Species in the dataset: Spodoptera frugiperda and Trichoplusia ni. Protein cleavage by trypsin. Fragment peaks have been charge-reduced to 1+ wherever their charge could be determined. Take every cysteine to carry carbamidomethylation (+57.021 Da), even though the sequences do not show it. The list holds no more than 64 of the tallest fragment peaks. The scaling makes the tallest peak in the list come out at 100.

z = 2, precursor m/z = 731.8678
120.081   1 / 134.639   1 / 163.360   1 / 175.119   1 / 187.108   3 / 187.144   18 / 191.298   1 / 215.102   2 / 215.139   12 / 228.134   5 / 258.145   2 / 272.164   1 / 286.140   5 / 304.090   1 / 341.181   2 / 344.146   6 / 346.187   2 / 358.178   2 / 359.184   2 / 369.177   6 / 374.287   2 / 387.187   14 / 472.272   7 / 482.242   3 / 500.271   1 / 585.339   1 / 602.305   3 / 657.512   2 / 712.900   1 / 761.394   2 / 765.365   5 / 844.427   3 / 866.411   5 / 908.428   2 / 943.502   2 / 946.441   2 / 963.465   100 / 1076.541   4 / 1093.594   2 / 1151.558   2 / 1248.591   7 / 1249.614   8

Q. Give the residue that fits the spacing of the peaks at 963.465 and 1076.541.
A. The step is 113.076; leucine or isoleucine (L/I) has residue mass 113.084 and matches it.

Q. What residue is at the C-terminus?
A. Arginine [R].

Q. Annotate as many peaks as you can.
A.
* 963.465 = y9
* 187.144 = a2
* 387.187 = b4
* 215.139 = b2
* 1248.591 = y12
* 369.177 = b4-H2O
* 866.411 = y8
* 286.140 = internal-LGD
* 765.365 = y7
* 1076.541 = y10
* 602.305 = y6
* 482.242 = y9(2+)
* 946.441 = y9-NH3
* 346.187 = y3
* 500.271 = b5
* 175.119 = y1
* 272.164 = b3

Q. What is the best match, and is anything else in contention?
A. TLGDIPTYGQAGNR
Posterior probability: 99%
Next best: none close

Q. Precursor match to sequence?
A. Theory gives m/z 731.8679; the error is then -0.1 ppm.